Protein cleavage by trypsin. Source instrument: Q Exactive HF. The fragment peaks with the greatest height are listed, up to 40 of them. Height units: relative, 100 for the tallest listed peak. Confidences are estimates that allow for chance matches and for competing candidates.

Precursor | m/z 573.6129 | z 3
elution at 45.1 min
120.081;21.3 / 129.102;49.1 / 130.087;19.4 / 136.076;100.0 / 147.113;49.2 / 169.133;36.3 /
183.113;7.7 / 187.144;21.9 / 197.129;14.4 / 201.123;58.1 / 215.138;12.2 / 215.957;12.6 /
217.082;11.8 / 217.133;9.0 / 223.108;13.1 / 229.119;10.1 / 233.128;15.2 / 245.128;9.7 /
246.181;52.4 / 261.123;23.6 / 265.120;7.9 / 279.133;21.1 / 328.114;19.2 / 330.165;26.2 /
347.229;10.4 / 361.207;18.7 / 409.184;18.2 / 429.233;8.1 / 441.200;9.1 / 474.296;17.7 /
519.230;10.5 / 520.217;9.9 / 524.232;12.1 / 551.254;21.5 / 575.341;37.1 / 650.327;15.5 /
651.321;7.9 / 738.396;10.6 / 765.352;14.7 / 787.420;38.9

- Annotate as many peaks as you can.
  129.10,y1-H2O
130.09,y1-NH3
136.08,Y immonium
147.11,y1
187.14,internal TL-CO
197.13,internal TL-H2O
201.12,a2
215.14,internal TL
217.08,internal ES
229.12,b2
246.18,y2
265.12,internal YT
330.17,internal TLD
361.21,y3
409.18,internal HGVD
429.23,internal TLDV
474.30,y4
551.25,b5
575.34,y5
650.33,b6
738.40,y6
765.35,b7

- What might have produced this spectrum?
  DLQHGVDESYTLDVK, high, 99%

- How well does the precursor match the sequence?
  m/z calculated: 573.6126. Resulting error: +0.6 ppm.

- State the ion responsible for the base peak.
  m/z 136.076 = Y immonium; the immonium ion of tyrosine.

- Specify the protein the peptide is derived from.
  Beta-hexosaminidase (IFM46972_05608, A0A8H3NRX0, Aspergillus udagawae), residues 201 to 215 (other genes whose proteins hold it: 7).